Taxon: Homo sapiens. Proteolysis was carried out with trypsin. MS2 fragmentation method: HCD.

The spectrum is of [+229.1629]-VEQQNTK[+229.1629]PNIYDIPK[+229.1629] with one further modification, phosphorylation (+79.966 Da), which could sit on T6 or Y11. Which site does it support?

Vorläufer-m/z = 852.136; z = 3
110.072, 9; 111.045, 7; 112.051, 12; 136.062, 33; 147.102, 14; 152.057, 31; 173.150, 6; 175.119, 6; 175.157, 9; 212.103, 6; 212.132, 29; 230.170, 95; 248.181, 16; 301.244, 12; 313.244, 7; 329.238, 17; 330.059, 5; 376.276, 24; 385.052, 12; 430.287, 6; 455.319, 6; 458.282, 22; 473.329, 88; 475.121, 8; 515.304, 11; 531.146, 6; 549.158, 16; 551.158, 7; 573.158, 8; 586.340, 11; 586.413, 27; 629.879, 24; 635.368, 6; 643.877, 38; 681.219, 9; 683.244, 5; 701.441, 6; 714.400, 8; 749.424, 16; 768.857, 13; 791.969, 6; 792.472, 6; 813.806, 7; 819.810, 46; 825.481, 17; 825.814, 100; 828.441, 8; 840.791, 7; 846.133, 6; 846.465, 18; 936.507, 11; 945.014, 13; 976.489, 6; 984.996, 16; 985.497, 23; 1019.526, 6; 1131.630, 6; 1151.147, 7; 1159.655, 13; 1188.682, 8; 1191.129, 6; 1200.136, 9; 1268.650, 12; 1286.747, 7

Judged by b7^2 at 643.877, b9^2 at 749.424 and y8 at 1268.650, the fit is to Y11 and not to T6. Modification site Y11, peptide [+229.1629]-VEQQNTK[+229.1629]PNIY[+79.9663]DIPK[+229.1629].

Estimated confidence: 99%
Ions assigned: intact tag (230.17), y2 (473.33), b7^2 (643.88), y3 (586.41), y1 (376.28), b12^2 iso1 (985.50), b2 (458.28), p-NH3^3 (846.47), b1 (329.24), b12^2 (985.00), b9^2 (749.42), y8 (1268.65), a1 (301.24), b3 (586.34), b4 (714.40), b5 (828.44), b7 (1286.75), y2-H2O (455.32), p-H2O^3 (846.13), y4 (701.44), a2 (430.29), b12-NH3^2 (976.49), b7-NH3^2 (635.37), PNIY[+79.9663]D internal (683.24)